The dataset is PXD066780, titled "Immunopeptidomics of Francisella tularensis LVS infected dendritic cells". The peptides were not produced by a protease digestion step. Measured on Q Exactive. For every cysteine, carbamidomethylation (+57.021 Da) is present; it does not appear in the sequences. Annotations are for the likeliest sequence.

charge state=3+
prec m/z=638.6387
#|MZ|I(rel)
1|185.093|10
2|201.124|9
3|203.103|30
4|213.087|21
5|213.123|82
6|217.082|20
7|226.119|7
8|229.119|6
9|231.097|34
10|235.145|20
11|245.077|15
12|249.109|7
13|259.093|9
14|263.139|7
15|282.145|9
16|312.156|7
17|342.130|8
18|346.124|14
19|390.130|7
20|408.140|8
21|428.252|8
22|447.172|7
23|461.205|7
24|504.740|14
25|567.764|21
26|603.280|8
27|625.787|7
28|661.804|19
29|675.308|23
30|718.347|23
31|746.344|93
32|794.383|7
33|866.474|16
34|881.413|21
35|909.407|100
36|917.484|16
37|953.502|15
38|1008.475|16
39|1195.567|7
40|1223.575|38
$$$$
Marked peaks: 249.109 is y2 +ET | 675.308 is b6 | 746.344 is b7 +A | 909.407 is b8 +Y | 1008.475 is b9 +V | 504.740 is b9++ | 1223.575 is b12 +GSA | 231.097 is y2-H2O | 447.172 is y4-H2O | 567.764 is b11-H2O++ | 603.280 is b12-H2O++ | 718.347 is a7 | 881.413 is a8 | 1195.567 is a12 | 201.124 is LS internal | 217.082 is SE internal | 235.145 is YV-CO internal | 259.093 is EE internal | 263.139 is YV internal | 346.124 is SEE internal
Assignment: DSRTNTAYVGSAILSEET (prob. 90%)
Modified residues: none | Monoisotopic mass: 1912.9014 Da | Precursor mass error: -3.7 ppm | Protein's organism: Mus musculus